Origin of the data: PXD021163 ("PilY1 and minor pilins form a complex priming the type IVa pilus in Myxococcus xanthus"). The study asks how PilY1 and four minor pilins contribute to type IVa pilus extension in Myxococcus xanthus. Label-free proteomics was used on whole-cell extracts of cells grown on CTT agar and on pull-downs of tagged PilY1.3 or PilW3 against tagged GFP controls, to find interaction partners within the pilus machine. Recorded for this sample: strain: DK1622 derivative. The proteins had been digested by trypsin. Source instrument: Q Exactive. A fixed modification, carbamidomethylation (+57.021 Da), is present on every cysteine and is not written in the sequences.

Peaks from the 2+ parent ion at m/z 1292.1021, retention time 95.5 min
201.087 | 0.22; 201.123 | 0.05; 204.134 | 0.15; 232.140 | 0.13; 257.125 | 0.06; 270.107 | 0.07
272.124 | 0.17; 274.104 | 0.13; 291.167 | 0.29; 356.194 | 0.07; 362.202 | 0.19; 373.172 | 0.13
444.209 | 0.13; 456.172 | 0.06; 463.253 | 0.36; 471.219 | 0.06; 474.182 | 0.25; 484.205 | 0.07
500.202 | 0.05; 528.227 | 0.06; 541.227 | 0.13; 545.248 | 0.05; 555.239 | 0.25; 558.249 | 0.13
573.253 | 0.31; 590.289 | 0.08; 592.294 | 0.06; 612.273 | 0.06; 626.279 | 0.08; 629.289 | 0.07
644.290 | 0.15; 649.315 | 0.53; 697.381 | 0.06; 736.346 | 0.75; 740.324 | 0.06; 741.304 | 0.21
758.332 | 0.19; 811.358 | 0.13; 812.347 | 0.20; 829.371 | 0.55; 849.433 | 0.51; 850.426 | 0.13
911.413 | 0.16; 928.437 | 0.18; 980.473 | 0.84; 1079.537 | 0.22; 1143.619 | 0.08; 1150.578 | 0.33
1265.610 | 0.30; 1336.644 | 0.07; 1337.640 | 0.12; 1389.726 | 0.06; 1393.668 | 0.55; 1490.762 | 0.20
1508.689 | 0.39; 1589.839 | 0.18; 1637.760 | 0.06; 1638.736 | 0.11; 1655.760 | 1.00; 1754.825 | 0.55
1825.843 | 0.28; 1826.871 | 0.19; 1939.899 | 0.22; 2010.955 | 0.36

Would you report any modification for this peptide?
No, none to report.

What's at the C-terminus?
Lysine, written K.

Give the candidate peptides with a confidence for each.
AEASDVANAVFDGADAVMLSGETASGK (99%)

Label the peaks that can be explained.
y17 (1655.76) | y10 (980.47) | y8 (736.35) | y15 (1393.67) | b9 (829.37) | y18 (1754.83) | y7 (649.32) | y9 (849.43) | y16 (1508.69) | y21 (2010.96) | y5 (463.25) | y12 (1150.58) | b6 (573.25) | y13 (1265.61) | y3 (291.17) | b6-18 (555.24) | b5 (474.18) | y20 (1939.90) | b2 (201.09) | y11 (1079.54) | b8-17 (741.30) | b9-17 (812.35) | y4 (362.20) | b8 (758.33) | b10 (928.44) | b3 (272.12) | b10-17 (911.41) | b7 (644.29) | y2 (204.13) | int. ASDV (373.17) | b9-18 (811.36) | int. ASD (274.10) | y17-17 (1638.74) | b7-18 (626.28) | int. VANA (356.19) | y14 (1336.64) | b8-18 (740.32) | b5-18 (456.17) | int. ANA (257.13) | y6 (592.29) | y17-18 (1637.76) | int. LS (201.12)